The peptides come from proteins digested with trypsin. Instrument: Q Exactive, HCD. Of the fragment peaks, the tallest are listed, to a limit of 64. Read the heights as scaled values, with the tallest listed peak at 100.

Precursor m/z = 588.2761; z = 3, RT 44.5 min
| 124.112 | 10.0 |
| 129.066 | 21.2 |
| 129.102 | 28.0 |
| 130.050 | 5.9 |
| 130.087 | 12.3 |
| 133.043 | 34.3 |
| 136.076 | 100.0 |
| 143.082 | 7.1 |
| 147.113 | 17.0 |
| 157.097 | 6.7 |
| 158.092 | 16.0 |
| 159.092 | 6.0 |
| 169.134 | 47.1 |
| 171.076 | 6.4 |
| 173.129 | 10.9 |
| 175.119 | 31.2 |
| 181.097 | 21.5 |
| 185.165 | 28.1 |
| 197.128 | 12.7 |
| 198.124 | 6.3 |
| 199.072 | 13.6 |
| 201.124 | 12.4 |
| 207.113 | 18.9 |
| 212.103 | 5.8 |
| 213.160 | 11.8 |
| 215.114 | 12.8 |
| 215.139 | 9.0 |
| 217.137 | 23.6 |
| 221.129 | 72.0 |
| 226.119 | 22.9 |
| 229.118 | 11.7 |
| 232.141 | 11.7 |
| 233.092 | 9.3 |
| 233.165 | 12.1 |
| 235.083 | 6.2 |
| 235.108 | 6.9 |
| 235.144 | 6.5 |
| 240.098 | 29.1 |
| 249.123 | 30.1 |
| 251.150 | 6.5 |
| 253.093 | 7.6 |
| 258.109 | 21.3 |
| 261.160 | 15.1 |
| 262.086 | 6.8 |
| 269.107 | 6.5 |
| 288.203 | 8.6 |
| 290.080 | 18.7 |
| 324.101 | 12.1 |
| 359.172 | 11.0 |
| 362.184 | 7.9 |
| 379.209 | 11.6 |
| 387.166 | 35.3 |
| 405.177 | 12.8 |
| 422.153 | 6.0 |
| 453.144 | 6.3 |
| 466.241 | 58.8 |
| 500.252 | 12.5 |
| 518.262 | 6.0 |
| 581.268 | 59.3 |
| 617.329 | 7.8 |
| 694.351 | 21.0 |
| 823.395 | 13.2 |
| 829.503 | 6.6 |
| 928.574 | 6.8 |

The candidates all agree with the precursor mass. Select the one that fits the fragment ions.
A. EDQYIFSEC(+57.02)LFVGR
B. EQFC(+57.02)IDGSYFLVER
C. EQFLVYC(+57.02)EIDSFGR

Candidate C, EQFLVYC(+57.02)EIDSFGR.

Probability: 99%
Assigned peaks: 136.076 imm(Y), 581.268 y5, 466.241 y4, 387.166 b3-H2O, 133.043 imm(C(cam)), 175.119 y1, 240.098 b2-H2O, 185.165 internal LV-CO, 258.109 b2, 694.351 y6, 207.113 internal SF-CO, 290.080 internal C(+57.02)E, 158.092 y1-NH3, 261.160 internal FL, 823.395 y7, 215.114 y2-NH3, 405.177 b3, 500.252 b4-H2O, 201.124 internal ID-CO, 233.165 internal FL-CO, 324.101 internal YC(+57.02), 213.160 internal LV, 229.118 internal ID, 232.141 y2, 379.209 y3, 362.184 y3-NH3, 617.329 b5, 235.108 internal SF, 262.086 internal C(+57.02)E-CO, 453.144 internal YC(+57.02)E, 518.262 b4